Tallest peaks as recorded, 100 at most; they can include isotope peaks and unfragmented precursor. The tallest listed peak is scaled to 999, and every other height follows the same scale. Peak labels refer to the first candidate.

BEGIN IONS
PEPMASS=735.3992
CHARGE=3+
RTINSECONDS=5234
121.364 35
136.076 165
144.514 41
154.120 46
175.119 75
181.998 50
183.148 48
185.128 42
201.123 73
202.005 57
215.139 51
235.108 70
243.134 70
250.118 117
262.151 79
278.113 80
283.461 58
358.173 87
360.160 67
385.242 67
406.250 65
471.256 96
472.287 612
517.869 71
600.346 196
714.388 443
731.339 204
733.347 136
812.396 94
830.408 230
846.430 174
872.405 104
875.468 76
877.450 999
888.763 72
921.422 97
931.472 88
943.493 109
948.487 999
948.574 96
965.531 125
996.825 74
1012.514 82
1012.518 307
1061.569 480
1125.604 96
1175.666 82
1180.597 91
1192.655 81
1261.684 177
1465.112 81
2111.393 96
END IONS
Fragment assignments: 136.076 [imm. Y] | 175.119 [y1] | 185.128 [int IA] | 201.123 [b2] | 235.108 [int AY] | 250.118 [int YN-CO] | 262.151 [y2] | 278.113 [int YN] | 358.173 [int SQAA] | 360.160 [int MEV] | 385.242 [int SIIA] | 471.256 [b5] | 472.287 [y4] | 600.346 [y5] | 714.388 [y6] | 731.339 [b7] | 812.396 [b8-H2O] | 830.408 [b8] | 877.450 [y7] | 943.493 [b9] | 948.487 [y8] | 1012.514 [b10-H2O] | 1061.569 [y9] | 1125.604 [b11-H2O] | 1261.684 [y11]
Candidates, best first: {"LSQAAMEVLSIIAYNQPLSR": "99%"}
Mods: none | Chemical formula: C97H162N26O30S | Precursor error: +3.9 ppm | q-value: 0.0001 | Protein's organism: Staphylococcus aureus | Observed mass: 2203.176 Da

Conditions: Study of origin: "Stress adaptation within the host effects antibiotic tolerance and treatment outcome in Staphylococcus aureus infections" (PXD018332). The sample was taken from Staphylococcus aureus. Experimental condition: extract: insoluble protein fraction, trypsin digest. Digestion: trypsin. The data come from Q Exactive.